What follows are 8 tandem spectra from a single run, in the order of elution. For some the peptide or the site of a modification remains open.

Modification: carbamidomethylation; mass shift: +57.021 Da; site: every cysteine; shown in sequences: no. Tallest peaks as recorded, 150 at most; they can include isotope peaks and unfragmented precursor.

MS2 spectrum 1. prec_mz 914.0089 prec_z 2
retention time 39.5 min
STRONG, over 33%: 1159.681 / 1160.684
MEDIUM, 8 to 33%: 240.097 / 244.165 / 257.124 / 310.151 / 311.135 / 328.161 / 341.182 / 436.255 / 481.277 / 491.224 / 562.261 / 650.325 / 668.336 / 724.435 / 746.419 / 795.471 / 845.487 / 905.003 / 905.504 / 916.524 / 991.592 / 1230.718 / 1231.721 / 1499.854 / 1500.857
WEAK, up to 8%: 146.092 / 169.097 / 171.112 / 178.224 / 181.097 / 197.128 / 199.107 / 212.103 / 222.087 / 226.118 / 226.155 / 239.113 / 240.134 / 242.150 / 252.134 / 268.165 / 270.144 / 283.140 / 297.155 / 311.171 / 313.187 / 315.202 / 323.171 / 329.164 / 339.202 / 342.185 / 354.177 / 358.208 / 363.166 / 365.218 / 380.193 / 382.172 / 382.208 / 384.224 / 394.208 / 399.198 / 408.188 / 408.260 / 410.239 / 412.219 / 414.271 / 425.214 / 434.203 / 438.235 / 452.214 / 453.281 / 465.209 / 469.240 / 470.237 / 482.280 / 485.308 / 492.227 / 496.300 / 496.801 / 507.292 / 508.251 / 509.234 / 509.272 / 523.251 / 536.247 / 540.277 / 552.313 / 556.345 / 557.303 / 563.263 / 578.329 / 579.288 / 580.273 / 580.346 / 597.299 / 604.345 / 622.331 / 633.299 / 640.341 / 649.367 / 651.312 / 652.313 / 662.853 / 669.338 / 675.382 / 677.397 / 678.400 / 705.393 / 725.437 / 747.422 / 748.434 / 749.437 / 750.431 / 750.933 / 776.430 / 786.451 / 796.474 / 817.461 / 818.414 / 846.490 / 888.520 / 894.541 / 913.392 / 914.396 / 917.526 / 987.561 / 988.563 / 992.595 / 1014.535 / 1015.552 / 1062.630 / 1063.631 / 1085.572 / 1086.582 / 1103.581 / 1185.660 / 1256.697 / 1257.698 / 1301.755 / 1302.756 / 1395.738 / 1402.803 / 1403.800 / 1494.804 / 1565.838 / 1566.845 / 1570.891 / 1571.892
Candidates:
#1 QQAPTAAPAPVAPAAAVAPK (almost certain, 99%)
Mods: none
Annotated peaks: 169.10 int. AP, 171.11 int. VA, 181.10 int. PT-H2O, 197.13 int. PV, 199.11 int. PT, 226.16 y2-H2O, 239.11 b2-H2O, 240.10 b2-NH3, 240.13 int. AAP, 242.15 int. AAV, 244.17 y2, 252.13 int. APT-H2O, 257.12 b2, 268.17 int. APV, 270.14 int. APT, 297.16 int. QAP, 310.15 b3-H2O, 311.14 b3-NH3, 311.17 int. AAPA, 313.19 int. AAAV, 315.20 y3, 328.16 b3, 329.16 b3 iso1, 339.20 int. APVA, 341.18 int. APTA, 342.19 int. APTA iso1, 365.22 int. PAPV, 408.19 b4-NH3, 410.24 int. PAAAV, 414.27 y4, 425.21 b4, 436.26 int. PAPVA, 438.24 int. PTAAP, 481.28 int. PAAAVA, 482.28 int. PAAAVA iso1, 485.31 y5, 496.30 y11 2+, 496.80 y11 2+ iso1, 507.29 int. PVAPAA, 508.25 b5-H2O, 509.23 b5-NH3, 509.27 int. PTAAPA, 556.35 y6, 579.29 b6-H2O, 580.27 b6-NH3, 580.35 y13 2+, 597.30 b6, 640.34 a7, 650.33 b7-H2O, 651.31 b7-NH3, 652.31 b7-NH3 iso1, 668.34 b7, 669.34 b7 iso1, 724.44 y8, 725.44 y8 iso1, 750.43 y17 2+, 750.93 y17 2+ iso1, 795.47 y9, 796.47 y9 iso1, 818.41 b9-H2O, 894.54 y10, 905.00 precursor-H2O 2+, 905.50 precursor-H2O 2+ iso1, 991.59 y11, 992.60 y11 iso1, 1014.54 b11-H2O, 1062.63 y12, 1063.63 y12 iso1, 1085.57 b12-H2O, 1086.58 b12-H2O iso1, 1103.58 b12, 1159.68 y13, 1160.68 y13 iso1, 1230.72 y14, 1231.72 y14 iso1, 1301.76 y15, 1302.76 y15 iso1, 1395.74 b16-H2O, 1402.80 y16, 1403.80 y16 iso1, 1494.80 b17-H2O, 1499.85 y17, 1500.86 y17 iso1, 1565.84 b18-H2O, 1566.85 b18-H2O iso1, 1570.89 y18, 1571.89 y18 iso1

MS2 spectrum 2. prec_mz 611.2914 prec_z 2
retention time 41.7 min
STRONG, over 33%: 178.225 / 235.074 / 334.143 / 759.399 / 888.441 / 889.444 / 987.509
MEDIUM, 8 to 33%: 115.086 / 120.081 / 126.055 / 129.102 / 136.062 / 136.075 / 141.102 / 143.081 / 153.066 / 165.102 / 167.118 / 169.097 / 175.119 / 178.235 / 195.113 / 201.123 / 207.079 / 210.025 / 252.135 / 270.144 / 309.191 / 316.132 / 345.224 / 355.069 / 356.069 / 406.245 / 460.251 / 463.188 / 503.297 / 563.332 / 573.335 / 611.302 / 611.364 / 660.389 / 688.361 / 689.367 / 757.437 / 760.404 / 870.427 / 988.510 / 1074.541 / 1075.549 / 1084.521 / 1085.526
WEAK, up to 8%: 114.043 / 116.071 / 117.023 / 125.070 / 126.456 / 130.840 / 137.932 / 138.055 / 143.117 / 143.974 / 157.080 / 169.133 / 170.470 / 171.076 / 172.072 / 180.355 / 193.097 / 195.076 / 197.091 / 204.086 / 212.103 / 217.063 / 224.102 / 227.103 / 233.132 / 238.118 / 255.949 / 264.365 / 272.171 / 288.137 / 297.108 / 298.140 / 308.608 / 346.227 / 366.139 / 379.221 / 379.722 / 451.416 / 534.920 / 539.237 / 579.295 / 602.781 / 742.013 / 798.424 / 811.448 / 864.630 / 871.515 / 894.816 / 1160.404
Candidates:
#1 M(+15.99)SVYKQFM(+15.99)R (less likely, 30%)
Annotated peaks: 120.08 imm F, 136.08 imm Y, 171.08 b2-CH4SO, 175.12 y1, 207.08 a2, 217.06 b2-H2O, 235.07 b2, 270.14 b3-CH4SO, 316.13 b3-H2O, 334.14 b3, 579.30 precursor-CH4SO 2+, 602.78 precursor-NH3 2+, 888.44 y6, 889.44 y6 iso1, 987.51 y7, 988.51 y7 iso1, 1074.54 y8, 1075.55 y8 iso1

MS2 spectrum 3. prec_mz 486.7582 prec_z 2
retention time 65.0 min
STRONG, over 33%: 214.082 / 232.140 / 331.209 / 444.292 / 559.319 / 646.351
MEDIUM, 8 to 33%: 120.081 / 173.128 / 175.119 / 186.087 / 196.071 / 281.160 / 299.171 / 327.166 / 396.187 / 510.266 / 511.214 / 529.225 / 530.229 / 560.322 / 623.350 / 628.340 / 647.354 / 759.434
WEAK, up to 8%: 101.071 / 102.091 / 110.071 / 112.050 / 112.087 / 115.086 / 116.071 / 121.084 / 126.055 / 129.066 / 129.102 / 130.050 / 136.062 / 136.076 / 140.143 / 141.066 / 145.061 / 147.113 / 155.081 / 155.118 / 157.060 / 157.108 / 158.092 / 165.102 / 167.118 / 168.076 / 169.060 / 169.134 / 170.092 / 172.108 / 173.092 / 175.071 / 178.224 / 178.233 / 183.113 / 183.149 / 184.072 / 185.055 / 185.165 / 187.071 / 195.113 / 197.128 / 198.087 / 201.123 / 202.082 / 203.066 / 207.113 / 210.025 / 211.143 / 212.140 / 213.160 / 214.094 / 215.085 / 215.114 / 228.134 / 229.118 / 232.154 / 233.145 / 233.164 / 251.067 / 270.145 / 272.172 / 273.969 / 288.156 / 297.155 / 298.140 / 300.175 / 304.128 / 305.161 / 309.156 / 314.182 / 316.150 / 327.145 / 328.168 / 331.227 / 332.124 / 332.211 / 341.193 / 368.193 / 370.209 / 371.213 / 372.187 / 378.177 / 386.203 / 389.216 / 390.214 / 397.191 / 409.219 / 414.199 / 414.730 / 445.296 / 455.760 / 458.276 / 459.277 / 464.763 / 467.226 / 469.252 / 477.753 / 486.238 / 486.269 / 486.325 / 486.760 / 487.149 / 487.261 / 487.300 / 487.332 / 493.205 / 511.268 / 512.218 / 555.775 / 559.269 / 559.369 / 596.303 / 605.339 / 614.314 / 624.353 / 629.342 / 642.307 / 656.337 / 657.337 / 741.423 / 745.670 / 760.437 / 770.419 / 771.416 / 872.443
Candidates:
#1 SPSEQLVGR (less likely, 25%)
Annotated peaks: 101.07 imm Q, 112.09 imm R-NH3, 157.11 y1-H2O, 158.09 y1-NH3, 175.12 y1, 215.11 y2-NH3, 232.14 y2, 233.15 y2 iso1, 314.18 y3-NH3, 331.21 y3, 332.21 y3 iso1, 386.20 y7-NH3 2+, 444.29 y4, 445.30 y4 iso1, 477.75 precursor-H2O 2+, 486.76 precursor 2+, 511.21 b5-H2O, 512.22 b5-H2O iso1, 529.23 b5, 530.23 b5 iso1, 614.31 a6, 642.31 b6, 770.42 y7-H2O, 771.42 y7-H2O iso1

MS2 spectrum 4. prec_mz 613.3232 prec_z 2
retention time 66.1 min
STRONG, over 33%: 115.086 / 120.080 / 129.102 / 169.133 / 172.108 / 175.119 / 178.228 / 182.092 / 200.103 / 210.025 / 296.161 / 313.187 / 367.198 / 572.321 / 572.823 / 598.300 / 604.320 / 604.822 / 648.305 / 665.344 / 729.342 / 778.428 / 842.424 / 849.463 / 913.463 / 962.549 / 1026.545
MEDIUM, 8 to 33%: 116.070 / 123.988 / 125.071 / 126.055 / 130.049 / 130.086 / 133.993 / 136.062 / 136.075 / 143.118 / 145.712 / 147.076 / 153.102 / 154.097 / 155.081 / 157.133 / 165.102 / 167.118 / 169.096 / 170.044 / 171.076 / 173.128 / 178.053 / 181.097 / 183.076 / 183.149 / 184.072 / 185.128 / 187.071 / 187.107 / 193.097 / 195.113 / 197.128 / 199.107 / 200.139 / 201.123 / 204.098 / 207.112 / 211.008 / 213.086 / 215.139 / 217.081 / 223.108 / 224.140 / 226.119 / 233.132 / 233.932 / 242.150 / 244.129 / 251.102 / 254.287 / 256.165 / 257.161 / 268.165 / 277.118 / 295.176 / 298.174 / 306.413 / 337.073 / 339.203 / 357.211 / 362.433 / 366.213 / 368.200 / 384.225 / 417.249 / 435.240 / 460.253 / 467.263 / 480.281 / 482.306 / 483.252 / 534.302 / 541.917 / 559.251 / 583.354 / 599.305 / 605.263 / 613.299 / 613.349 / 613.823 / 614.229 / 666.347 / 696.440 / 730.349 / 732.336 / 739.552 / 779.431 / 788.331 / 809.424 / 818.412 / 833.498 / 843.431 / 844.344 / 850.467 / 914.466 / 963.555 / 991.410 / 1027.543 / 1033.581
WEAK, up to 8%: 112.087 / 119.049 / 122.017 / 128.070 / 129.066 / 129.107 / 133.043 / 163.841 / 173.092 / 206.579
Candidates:
#1 QALALMYLM(+15.99)R (almost certain, 99%)
Mods: oxidation on M9
Annotated peaks: 112.09 imm R-NH3, 136.08 imm Y, 172.11 a2, 175.12 y1, 182.09 b2-H2O, 183.08 b2-NH3, 200.10 b2, 256.17 int. ALA, 295.18 b3-H2O, 296.16 b3-NH3, 313.19 b3, 366.21 b4-H2O, 367.20 b4-NH3, 368.20 b4-NH3 iso1, 384.23 b4, 435.24 y3, 480.28 b5-NH3, 534.30 y4-CH4SO, 598.30 y4, 599.31 y4 iso1, 604.32 precursor-H2O 2+, 604.82 precursor-H2O 2+ iso1, 665.34 y5-CH4SO, 666.35 y5-CH4SO iso1, 729.34 y5, 730.35 y5 iso1, 778.43 y6-CH4SO, 779.43 y6-CH4SO iso1, 842.42 y6, 843.43 y6 iso1, 849.46 y7-CH4SO, 850.47 y7-CH4SO iso1, 913.46 y7, 914.47 y7 iso1, 962.55 y8-CH4SO, 963.56 y8-CH4SO iso1, 1026.55 y8, 1027.54 y8 iso1, 1033.58 y9-CH4SO

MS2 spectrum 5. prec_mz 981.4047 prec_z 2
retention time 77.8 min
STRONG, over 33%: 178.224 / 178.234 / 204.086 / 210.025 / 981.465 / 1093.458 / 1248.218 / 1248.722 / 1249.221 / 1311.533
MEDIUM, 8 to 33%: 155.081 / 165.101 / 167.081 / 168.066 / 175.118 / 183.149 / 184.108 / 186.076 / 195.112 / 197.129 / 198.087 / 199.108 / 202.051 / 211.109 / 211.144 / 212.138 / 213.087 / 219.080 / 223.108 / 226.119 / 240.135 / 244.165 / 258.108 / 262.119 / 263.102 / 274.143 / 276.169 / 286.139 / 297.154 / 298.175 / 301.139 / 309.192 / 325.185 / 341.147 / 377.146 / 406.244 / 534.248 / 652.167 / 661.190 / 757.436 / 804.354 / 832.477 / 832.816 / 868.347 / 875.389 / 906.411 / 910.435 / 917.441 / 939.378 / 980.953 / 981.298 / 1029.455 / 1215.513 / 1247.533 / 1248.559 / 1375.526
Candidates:
#1 FNDPLSMSMAGM(+15.99)NPM(+15.99)MR (less likely, 35%)
#2 FNDPLSMSMAGM(+15.99)NPMM(+15.99)R (less likely, 35%)
#3 FNDPLSMSMAGMNPM(+15.99)M(+15.99)R (less likely, 15%)
The site of the modification is ambiguous.
Annotated peaks under the best match: 175.12 y1, 262.12 b2, 377.15 b3, 868.35 y7, 875.39 y8-CH4SO, 939.38 y8, 1093.46 y10-CH4SO, 1311.53 y12-CH4SO, 1375.53 y12

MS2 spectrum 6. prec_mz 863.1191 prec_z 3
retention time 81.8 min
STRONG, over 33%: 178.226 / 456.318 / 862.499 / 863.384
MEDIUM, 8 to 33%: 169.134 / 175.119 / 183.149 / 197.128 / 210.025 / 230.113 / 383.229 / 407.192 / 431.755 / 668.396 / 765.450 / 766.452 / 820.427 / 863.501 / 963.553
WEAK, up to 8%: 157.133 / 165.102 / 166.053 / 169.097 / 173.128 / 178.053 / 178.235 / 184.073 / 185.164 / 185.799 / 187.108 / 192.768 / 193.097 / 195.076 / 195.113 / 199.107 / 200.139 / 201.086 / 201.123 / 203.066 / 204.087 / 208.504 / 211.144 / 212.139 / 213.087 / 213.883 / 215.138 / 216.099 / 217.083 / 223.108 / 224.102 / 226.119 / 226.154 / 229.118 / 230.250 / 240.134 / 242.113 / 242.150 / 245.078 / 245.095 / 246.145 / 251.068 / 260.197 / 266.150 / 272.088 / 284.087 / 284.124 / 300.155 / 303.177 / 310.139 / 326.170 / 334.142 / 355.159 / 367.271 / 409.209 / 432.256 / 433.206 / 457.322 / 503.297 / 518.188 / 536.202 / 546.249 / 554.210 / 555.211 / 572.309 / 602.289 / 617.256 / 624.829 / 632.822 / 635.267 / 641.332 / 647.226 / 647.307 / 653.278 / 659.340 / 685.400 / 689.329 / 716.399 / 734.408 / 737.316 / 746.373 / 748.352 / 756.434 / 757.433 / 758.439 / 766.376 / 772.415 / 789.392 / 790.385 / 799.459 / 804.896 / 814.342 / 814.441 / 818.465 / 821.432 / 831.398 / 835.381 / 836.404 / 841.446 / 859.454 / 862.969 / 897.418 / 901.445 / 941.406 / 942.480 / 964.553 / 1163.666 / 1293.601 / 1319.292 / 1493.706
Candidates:
#1 SDSYTVISGDKASLSLTPPPDPVIK (highly likely, 90%)
Mods: none
Annotated peaks: 203.07 b2, 260.20 y2, 272.09 b3-H2O, 310.14 int. PPD, 383.23 y7 2+, 407.19 int. PPPD, 409.21 int. PDPV, 431.76 y8 2+, 432.26 y8 2+ iso1, 456.32 y4, 457.32 y4 iso1, 536.20 b5-H2O, 554.21 b5, 635.27 b6-H2O, 647.31 b13-H2O 2+, 653.28 b6, 668.40 y6, 748.35 b7-H2O, 765.45 y7, 766.45 y7 iso1, 835.38 b8-H2O, 963.55 y9, 964.55 y9 iso1, 1163.67 y11, 1293.60 b13-H2O, 1493.71 b15-H2O

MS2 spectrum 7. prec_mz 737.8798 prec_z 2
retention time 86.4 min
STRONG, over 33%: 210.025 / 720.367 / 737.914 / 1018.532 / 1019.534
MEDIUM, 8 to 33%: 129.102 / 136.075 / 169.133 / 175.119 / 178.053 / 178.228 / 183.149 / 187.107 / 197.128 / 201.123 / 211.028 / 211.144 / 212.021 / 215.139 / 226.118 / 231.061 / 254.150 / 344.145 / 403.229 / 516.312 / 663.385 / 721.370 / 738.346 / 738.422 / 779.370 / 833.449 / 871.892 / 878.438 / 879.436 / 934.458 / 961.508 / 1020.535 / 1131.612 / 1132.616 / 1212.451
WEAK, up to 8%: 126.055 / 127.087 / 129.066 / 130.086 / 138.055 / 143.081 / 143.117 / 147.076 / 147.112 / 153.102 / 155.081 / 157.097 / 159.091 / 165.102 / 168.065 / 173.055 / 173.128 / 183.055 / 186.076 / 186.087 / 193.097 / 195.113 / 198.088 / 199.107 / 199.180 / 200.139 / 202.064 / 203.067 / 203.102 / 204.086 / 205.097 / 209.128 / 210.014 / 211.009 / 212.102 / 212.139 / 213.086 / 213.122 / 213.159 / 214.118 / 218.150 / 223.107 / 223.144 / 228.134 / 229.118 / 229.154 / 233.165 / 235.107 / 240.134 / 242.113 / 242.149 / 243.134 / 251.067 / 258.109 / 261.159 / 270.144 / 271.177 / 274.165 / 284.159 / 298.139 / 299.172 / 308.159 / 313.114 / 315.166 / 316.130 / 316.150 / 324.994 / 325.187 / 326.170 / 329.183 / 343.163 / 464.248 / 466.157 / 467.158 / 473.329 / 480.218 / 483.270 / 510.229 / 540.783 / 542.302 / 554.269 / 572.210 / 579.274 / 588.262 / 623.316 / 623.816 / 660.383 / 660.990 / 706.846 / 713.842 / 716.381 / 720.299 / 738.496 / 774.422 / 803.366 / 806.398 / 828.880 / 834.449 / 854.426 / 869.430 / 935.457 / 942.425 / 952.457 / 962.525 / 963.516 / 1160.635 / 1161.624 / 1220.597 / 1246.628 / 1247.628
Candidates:
#1 DDIIGQLPLGYDR (almost certain, 99%)
Mods: none
Annotated peaks: 136.08 imm Y, 175.12 y1, 203.07 a2, 231.06 b2, 299.17 int. IGQ, 316.15 a3, 344.15 b3, 510.23 y4, 623.32 y5, 720.37 y6, 721.37 y6 iso1, 833.45 y7, 834.45 y7 iso1, 961.51 y8, 1018.53 y9, 1019.53 y9 iso1, 1020.54 y9 iso2, 1131.61 y10, 1132.62 y10 iso1

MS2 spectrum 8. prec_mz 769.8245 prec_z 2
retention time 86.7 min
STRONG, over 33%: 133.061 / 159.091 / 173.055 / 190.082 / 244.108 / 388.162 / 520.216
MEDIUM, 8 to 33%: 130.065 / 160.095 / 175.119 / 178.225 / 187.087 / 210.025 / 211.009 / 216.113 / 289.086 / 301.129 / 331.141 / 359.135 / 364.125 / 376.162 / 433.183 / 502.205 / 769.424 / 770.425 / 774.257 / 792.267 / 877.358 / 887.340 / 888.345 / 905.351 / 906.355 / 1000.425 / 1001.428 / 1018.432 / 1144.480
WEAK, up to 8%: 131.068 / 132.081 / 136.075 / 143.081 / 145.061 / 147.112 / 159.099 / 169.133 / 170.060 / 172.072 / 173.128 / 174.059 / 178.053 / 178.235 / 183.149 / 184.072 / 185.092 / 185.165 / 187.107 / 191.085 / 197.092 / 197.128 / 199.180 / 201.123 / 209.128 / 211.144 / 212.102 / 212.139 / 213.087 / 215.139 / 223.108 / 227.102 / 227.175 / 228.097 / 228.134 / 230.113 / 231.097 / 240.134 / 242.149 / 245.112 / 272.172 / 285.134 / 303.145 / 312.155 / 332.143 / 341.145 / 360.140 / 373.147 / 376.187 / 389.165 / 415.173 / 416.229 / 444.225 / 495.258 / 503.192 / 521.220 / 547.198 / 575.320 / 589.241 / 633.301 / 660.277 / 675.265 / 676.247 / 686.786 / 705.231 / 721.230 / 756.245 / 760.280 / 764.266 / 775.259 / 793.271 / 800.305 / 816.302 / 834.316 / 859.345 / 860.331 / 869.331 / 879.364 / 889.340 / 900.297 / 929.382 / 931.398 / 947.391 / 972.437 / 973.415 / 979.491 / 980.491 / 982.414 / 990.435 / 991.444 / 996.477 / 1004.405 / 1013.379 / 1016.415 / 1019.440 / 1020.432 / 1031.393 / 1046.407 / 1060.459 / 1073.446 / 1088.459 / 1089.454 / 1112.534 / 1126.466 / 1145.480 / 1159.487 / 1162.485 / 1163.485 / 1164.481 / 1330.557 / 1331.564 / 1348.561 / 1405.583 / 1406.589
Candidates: no confident match

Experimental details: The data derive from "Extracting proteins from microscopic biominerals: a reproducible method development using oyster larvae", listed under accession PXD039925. The sample under study is from Magallana hongkongensis. Sample conditions: material: larval shell; time: larva. The protease used was trypsin. Run on Orbitrap Fusion Lumos, fragmented with HCD.